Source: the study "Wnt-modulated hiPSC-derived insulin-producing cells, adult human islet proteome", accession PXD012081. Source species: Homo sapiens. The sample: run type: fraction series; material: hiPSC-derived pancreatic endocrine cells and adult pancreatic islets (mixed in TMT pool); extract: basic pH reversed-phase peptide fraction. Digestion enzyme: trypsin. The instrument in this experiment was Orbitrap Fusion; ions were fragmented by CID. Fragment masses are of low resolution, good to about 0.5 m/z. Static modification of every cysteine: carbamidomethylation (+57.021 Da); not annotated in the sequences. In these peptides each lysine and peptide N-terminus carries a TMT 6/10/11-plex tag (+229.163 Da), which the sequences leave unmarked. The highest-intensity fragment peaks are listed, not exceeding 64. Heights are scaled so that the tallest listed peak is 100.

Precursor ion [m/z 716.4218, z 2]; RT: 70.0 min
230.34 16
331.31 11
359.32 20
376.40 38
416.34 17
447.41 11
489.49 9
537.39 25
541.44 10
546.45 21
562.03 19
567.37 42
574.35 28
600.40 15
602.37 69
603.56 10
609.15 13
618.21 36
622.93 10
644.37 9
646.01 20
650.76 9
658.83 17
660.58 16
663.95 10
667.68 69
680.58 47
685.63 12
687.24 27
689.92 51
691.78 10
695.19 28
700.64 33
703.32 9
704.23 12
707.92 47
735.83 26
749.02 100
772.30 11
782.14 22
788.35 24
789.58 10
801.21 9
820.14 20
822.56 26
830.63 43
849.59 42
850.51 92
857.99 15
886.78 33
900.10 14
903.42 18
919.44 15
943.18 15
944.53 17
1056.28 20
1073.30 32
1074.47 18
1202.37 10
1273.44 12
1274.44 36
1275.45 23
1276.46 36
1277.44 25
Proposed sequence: EGWIGNGIK (confidence 99%)
Modified residues: only the fixed ones; Calculated monoisotopic mass: 1430.8287 Da; Error: +0.2 ppm; Bonds covered: 7 of 8; From protein: Fibrillin-2 (FBN2, P35556); Protein's organism: Homo sapiens; Neutral mass: 1430.829 Da; Residues whose order the peaks leave open: I4-G5
Identified fragments: [(331.31, "a1"), (359.32, "b1"), (376.40, "y1"), (416.34, "b2"), (489.49, "y2"), (537.39, "y8++"), (546.45, "y3"), (574.35, "a3"), (602.37, "b3"), (603.56, "b3 iso1"), (660.58, "y4"), (830.63, "y6")]